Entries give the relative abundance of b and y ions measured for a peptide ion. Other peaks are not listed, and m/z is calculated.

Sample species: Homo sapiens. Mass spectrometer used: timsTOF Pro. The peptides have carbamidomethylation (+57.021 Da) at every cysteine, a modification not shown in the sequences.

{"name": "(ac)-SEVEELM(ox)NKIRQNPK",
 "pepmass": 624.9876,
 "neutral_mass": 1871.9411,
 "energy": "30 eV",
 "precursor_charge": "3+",
 "peaks": [[244.166, 55, "y2"], [259.092, 62, "b2"], [358.161, 54, "b3"], [616.246, 38, "b5"], [616.297, 33, "b10++"], [729.330, 56, "b6"], [758.377, 37, "b12++"], [758.401, 100, "y12++"], [807.935, 43, "y13++"], [815.399, 59, "b13++"], [872.457, 16, "y14++"]]}

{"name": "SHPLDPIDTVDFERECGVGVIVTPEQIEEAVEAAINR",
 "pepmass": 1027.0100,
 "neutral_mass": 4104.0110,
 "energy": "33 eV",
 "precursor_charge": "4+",
 "peaks": [[289.162, 51, "y2"], [402.246, 55, "y3"], [473.283, 89, "y4"], [544.320, 31, "y5"], [673.363, 31, "y6"], [772.431, 33, "y7"], [784.899, 22, "y14++"], [835.423, 56, "y15++"], [843.468, 45, "y8"], [884.957, 39, "y16++"], [1101.553, 23, "y10"], [1112.521, 100, "b20++"], [1218.597, 12, "b22++"]]}

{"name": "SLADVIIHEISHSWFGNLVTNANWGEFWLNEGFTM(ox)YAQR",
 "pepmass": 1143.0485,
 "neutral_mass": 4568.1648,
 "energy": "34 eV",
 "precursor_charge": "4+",
 "peaks": [[303.178, 49, "y2"], [374.215, 78, "y3"], [466.718, 100, "y7++"], [537.278, 58, "y4"], [616.772, 73, "y10++"], [673.314, 71, "y11++"], [684.313, 54, "y5"], [766.354, 24, "y12++"], [785.361, 38, "y6"], [839.888, 58, "y13++"], [932.429, 24, "y7"], [932.920, 64, "y15++"], [978.525, 61, "b9"], [989.451, 39, "y8"], [1060.052, 48, "b19++"], [1118.494, 31, "y9"], [1118.500, 19, "y18++"], [1226.045, 34, "y20++"], [1232.536, 31, "y10"], [1345.620, 42, "y11"], [1381.688, 31, "b25++"]]}

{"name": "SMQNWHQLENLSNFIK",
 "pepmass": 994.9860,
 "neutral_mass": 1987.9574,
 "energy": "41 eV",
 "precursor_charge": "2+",
 "peaks": [[260.197, 80, "y2"], [407.265, 74, "y3"], [784.320, 64, "b6"], [835.467, 100, "y7"], [912.378, 40, "b7"], [964.510, 50, "y8"], [1077.594, 84, "y9"]]}

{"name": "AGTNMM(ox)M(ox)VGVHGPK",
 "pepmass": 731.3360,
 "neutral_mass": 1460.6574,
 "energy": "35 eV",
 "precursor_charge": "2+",
 "peaks": [[438.246, 87, "y4"], [594.336, 58, "y6"], [693.404, 71, "y7"], [769.268, 94, "b7"], [840.440, 62, "y8"], [987.475, 100, "y9"], [1024.426, 24, "b10"], [1161.485, 84, "b11"]]}

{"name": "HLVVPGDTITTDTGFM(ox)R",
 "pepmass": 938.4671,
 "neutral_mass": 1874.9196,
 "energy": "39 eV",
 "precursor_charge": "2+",
 "peaks": [[350.219, 79, "b3"], [449.287, 73, "b4"], [718.388, 93, "b7"], [819.436, 35, "b8"], [843.367, 100, "y7"], [1427.647, 53, "y13"]]}

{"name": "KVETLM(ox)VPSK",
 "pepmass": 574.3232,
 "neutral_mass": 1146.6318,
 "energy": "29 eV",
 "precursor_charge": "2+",
 "peaks": [[228.171, 27, "b2"], [234.145, 13, "y2"], [331.198, 39, "y3"], [357.213, 65, "b3"], [430.266, 17, "y4"], [458.261, 8, "b4"], [571.345, 13, "b5"], [577.301, 21, "y5"], [690.385, 34, "y6"], [718.380, 26, "b6"], [791.433, 44, "y7"], [817.449, 21, "b7"], [920.476, 100, "y8"], [1001.534, 36, "b9"], [1019.544, 13, "y9"]]}

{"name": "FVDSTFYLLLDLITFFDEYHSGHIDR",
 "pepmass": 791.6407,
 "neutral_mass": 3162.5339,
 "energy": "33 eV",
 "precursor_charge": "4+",
 "peaks": [[247.144, 35, "b2"], [290.146, 18, "y2"], [362.171, 38, "b3"], [403.230, 39, "y3"], [540.289, 25, "y4"], [550.251, 22, "b5"], [557.257, 41, "y9++"], [597.310, 14, "y5"], [614.771, 21, "y10++"], [684.342, 28, "y6"], [688.305, 71, "y11++"], [697.319, 21, "b6"], [761.839, 29, "y12++"], [812.363, 74, "y13++"], [821.401, 18, "y7"], [860.383, 17, "b7"], [868.905, 100, "y14++"], [925.447, 29, "y15++"], [973.467, 28, "b8"], [982.961, 20, "y16++"], [984.465, 16, "y8"], [1039.503, 33, "y17++"], [1086.551, 16, "b9"], [1096.045, 14, "y18++"], [1113.507, 23, "y9"], [1152.587, 22, "y19++"], [1228.534, 5, "y10"], [1314.662, 29, "b11"], [1375.603, 27, "y11"], [1427.746, 18, "b12"]]}

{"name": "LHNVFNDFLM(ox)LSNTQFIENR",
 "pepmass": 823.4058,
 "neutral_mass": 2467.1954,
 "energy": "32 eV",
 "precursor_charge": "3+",
 "peaks": [[418.204, 31, "y3"], [454.235, 100, "y7++"], [464.262, 28, "b4"], [531.289, 50, "y4"], [611.315, 72, "y10++"], [611.330, 47, "b5"], [624.298, 41, "b10++"], [678.357, 29, "y5"], [680.840, 42, "b11++"], [724.356, 44, "b12++"], [741.375, 47, "y12++"], [806.416, 35, "y6"], [840.400, 6, "b7"], [872.422, 46, "y14++"], [907.463, 17, "y7"], [987.468, 50, "b8"], [1021.506, 6, "y8"], [1090.528, 14, "b18++"], [1100.552, 31, "b9"], [1108.538, 51, "y9"], [1247.588, 41, "b10"]]}

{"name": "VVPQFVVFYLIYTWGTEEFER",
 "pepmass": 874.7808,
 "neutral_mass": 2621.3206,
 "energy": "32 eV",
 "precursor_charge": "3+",
 "peaks": [[451.230, 76, "y3"], [527.235, 43, "y8++"], [571.324, 66, "b5"], [577.759, 50, "y9++"], [580.273, 49, "y4"], [659.291, 86, "y10++"], [670.392, 44, "b6"], [709.315, 49, "y5"], [715.833, 71, "y11++"], [769.461, 65, "b7"], [810.363, 26, "y6"], [853.907, 100, "y13++"], [867.384, 81, "y7"], [916.529, 28, "b8"], [1053.464, 40, "y8"], [1079.592, 30, "b9"], [1154.511, 35, "y9"], [1192.677, 30, "b10"], [1317.575, 38, "y10"], [1468.824, 25, "b12"]]}

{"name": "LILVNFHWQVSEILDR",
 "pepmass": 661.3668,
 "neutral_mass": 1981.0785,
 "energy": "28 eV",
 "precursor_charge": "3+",
 "peaks": [[227.175, 87, "b2"], [340.259, 34, "b3"], [772.386, 100, "y12++"], [821.920, 41, "y13++"], [831.457, 25, "y7"], [878.462, 45, "y14++"], [935.005, 90, "y15++"]]}

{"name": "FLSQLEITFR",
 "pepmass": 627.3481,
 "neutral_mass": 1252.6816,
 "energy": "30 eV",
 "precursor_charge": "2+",
 "peaks": [[261.160, 46, "b2"], [322.187, 25, "y2"], [348.192, 25, "b3"], [423.235, 49, "y3"], [476.250, 21, "b4"], [536.319, 30, "y4"], [589.334, 17, "b5"], [665.362, 54, "y5"], [718.377, 25, "b6"], [778.446, 68, "y6"], [831.461, 17, "b7"], [906.504, 32, "y7"], [932.509, 14, "b8"], [993.536, 100, "y8"], [1106.620, 7, "y9"]]}